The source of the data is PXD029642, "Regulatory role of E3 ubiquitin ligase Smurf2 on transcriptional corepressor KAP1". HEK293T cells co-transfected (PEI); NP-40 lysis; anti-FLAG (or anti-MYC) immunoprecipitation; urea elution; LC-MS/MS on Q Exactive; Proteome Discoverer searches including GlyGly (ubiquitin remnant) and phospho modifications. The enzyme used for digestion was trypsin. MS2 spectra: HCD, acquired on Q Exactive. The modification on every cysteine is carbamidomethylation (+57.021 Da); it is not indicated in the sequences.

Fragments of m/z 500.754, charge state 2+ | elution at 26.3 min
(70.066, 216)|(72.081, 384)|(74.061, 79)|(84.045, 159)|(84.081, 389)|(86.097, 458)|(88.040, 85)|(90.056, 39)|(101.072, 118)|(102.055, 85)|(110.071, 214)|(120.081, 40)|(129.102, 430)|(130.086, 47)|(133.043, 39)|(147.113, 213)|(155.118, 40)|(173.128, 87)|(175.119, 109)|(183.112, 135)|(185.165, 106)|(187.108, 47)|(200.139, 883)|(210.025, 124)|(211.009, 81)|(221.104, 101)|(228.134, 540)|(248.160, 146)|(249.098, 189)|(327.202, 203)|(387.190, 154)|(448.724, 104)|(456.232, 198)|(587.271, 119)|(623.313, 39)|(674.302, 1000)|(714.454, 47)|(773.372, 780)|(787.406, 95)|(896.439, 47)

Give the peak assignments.
175.119 y1 +R
456.232 y4 +GHS
587.271 y5 +M
674.302 y6 +S
773.372 y7 +V
387.190 y7^2+
228.134 b2 +NL
327.202 b3 +V
200.139 a2
187.108 int(VS)
72.081 V immonium
86.097 L/I immonium
110.071 H immonium

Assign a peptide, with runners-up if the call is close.
NLVSMGHSR
Certainty: 99%

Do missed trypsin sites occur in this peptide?
The peptide contains none.

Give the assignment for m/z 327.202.
m/z 327.202 is assigned as b3, that is, the first 3 residues (NLV), charge 1+.

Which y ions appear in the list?
y1, y4, y5, y6 and y7.

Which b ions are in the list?
b2 and b3.